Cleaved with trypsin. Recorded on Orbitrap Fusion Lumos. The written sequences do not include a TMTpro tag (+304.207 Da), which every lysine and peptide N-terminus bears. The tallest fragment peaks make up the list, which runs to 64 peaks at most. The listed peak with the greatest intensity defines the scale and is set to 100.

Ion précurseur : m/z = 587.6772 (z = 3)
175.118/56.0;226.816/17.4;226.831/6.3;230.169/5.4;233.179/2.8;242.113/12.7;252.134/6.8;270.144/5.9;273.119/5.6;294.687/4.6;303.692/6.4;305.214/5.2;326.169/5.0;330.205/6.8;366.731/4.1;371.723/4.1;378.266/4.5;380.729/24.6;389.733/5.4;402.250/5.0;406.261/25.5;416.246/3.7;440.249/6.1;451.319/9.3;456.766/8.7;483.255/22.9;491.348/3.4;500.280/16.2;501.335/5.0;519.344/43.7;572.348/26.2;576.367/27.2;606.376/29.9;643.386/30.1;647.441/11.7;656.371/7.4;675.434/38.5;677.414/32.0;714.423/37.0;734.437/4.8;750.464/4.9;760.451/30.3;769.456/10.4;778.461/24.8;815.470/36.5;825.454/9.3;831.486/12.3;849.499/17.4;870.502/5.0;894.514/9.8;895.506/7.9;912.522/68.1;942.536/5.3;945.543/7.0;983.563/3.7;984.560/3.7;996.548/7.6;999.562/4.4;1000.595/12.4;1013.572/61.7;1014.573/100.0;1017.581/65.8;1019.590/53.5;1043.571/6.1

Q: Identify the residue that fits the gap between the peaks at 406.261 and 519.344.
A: With a residue mass of 113.084, leucine or isoleucine (L/I) matches the gap of 113.083.

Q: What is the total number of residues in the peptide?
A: 15 residues long.

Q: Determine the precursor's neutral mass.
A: First m/z − 1.00728, then × 3: 1760.010 Da.

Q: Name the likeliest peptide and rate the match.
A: TISATAPTAAGQVLR
Conf.: high

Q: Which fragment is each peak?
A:
175.12	y1
252.13	internal-TAP-H2O
270.14	internal-TAP
305.21	whole tag
378.27	a1
406.26	b1
456.77	y9++
491.35	a2
501.34	b2-H2O
519.34	b2
572.35	y5
606.38	b3
643.39	y6
677.41	b4
714.42	y7
750.46	a5
760.45	b5-H2O
778.46	b5
815.47	y8
831.49	b6-H2O
849.50	b6
894.51	y9-H2O
912.52	y9
983.56	y10
984.56	y10 13C
Likely interfering peptide: TLGVPLDR (2+, m/z 587.86): y4 500.28, b3 576.37, y6 656.37, b4 675.43, y7 769.46, b7 1000.60